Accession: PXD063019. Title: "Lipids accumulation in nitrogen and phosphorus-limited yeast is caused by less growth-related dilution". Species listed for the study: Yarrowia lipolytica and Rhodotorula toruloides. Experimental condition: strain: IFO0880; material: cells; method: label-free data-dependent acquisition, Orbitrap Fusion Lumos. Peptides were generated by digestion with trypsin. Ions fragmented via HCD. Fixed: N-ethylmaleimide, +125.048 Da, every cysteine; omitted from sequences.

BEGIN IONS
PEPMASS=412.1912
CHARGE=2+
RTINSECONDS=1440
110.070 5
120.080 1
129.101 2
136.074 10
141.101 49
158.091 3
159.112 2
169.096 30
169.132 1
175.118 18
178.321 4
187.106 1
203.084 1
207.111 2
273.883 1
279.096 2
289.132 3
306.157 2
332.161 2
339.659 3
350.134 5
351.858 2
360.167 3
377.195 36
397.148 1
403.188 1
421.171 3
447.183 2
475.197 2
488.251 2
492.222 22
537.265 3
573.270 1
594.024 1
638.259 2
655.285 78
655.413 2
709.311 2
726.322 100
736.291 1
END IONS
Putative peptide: PAYDAMR
Probability: 99%
Mods: none | Error: -1.9 ppm | Explained intensity: 91% | Residues the ladder does not order: none
Interpreted peaks:
ion	m/z
y1+	175.118
y2+	306.157
y3+	377.195
y4+	492.222
y5+	655.285
y6+	726.322
b2+	169.096
b3+	332.161
b4+	447.183
y1-NH3+	158.091
y2-NH3+	289.132
y3-NH3+	360.167
y4-NH3+	475.197
y5-NH3+	638.259
a2+	141.101
precursor-H2O++	403.188
int(AM)	203.084
int(YD)	279.096
int(AYD)	350.134
int(AYDA)	421.171
imm Y	136.074